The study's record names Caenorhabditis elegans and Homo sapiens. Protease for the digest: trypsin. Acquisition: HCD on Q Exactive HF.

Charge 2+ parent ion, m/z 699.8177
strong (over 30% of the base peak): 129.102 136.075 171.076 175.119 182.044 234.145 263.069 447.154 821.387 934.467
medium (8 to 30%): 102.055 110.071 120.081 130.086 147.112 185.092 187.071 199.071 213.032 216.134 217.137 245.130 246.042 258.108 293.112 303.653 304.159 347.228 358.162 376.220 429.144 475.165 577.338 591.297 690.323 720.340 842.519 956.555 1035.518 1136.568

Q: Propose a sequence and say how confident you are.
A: DM[Oxidation]TTITEDEISK
Estimated confidence: 99%

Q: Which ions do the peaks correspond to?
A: b2 at 263.069, y7 at 821.387, y2 at 234.145, b4-H2O at 447.154, y8 at 934.467, y1-H2O at 129.102, y1 at 147.112, b2-CH4SO at 199.071, y5 at 591.297, y10 at 1136.568, y9 at 1035.518, immonium E at 102.055, y3 at 347.228, TEDE internal at 475.165, y1-NH3 at 130.086, DEI internal at 358.162, y6 at 720.340, y2-H2O at 216.134